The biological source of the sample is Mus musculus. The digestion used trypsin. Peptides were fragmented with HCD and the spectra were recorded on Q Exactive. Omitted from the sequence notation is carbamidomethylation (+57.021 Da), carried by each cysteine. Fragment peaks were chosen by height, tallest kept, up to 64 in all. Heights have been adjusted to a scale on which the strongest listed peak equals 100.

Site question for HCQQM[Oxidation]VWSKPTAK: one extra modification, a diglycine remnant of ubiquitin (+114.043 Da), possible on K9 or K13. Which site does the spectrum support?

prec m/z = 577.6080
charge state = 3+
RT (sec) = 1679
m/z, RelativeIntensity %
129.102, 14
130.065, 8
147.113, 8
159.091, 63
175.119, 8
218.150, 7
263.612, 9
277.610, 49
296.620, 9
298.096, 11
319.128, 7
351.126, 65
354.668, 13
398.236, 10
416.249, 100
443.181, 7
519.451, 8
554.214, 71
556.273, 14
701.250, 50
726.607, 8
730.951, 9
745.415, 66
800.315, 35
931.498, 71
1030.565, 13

Take y1+ at 147.113, y2+ at 218.150 and y4+ at 416.249: this evidence fits K9 and not K13. The modified residue is K9: HCQQM[Oxidation]VWSK[GG]PTAK.

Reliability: 99%
Interpreted peaks: 129.102 [y1-H2O+]; 147.113 [y1+]; 159.091 [imm W]; 218.150 [y2+]; 277.610 [b4++]; 298.096 [b2+]; 351.126 [b5++]; 398.236 [y4-H2O+]; 416.249 [y4+]; 554.214 [b4+]; 556.273 [precursor-CH4SO+++]; 701.250 [b5+]; 745.415 [y6+]; 800.315 [b6+]; 931.498 [y7+]; 1030.565 [y8+]